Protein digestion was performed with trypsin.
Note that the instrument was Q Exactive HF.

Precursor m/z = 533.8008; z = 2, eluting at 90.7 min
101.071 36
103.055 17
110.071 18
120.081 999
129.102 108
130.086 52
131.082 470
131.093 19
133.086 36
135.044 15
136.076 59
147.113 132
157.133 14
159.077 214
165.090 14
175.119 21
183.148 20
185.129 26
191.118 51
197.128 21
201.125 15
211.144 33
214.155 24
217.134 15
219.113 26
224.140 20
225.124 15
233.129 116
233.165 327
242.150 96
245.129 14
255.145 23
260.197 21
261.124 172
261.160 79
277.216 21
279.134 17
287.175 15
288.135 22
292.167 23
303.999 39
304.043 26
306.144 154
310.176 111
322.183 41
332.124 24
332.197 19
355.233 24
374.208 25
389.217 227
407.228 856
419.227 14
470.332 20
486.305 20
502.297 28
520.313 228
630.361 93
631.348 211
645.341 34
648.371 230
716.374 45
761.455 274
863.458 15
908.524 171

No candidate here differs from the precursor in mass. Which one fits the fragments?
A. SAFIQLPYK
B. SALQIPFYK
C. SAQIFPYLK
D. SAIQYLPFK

A

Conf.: 0.99
Ions assigned: immonium Q 101.071; immonium F 120.081; y1-H2O 129.102; y1-NH3 130.086; a2 131.082; immonium Y 136.076; y1 147.113; b2 159.077; internal-LP-CO 183.148; internal-AF-CO 191.118; internal-LP 211.144; internal-IQ-CO 214.155; internal-AF 219.113; internal-PY-CO 233.129; internal-FI-CO 233.165; internal-IQ 242.150; internal-PY 261.124; internal-FI 261.160; b3-H2O 288.135; y2-H2O 292.167; b3 306.144; y2 310.176; internal-AFI 332.197; internal-IQL 355.233; internal-LPY 374.208; y3-H2O 389.217; y3 407.228; b4 419.227; y4 520.313; y5-NH3 631.348; y5 648.371; y6 761.455; y7 908.524